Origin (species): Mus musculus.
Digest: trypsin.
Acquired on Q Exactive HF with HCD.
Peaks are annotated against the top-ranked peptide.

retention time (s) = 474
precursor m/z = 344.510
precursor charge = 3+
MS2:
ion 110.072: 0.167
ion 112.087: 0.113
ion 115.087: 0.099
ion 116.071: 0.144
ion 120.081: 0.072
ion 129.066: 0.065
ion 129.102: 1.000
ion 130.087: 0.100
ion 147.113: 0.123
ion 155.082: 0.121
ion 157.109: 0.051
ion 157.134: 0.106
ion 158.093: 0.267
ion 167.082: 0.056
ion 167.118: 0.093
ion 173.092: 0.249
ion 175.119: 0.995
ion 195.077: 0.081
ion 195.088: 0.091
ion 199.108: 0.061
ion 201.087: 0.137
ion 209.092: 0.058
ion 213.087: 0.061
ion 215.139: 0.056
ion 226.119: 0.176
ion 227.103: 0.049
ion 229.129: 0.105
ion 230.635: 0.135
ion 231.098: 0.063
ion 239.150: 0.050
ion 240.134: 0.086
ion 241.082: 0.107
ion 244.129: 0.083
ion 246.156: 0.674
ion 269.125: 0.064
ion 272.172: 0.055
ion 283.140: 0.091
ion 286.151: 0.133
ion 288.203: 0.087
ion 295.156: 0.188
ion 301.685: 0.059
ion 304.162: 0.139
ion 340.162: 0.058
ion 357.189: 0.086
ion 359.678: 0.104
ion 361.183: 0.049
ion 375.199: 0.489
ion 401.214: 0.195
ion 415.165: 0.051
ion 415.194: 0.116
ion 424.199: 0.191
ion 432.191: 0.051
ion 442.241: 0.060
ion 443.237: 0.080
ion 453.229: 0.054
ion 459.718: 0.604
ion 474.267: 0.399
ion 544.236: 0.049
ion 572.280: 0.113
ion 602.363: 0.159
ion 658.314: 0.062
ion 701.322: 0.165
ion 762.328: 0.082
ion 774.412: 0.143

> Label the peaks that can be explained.
175.119 y1
304.162 y2
230.635 y3^2+
295.156 y4^2+
359.678 y5^2+
424.199 y6^2+
459.718 y7^2+
157.109 y1-H2O
158.093 y1-NH3
286.151 y2-H2O
443.237 y3-NH3
572.280 y4-NH3
701.322 y5-NH3
415.194 y6-H2O^2+
167.118 b2-H2O
157.134 a2
544.236 internal-EEER
112.087 imm(R-NH3)

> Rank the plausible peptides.
LAEEERER (near certain, 99%)
Apparently also in the isolation window: KMGDKVEAR [z=3] - y2 246.156, y3 375.199, b4 432.191, y4 474.267, y5 602.363, y7 774.412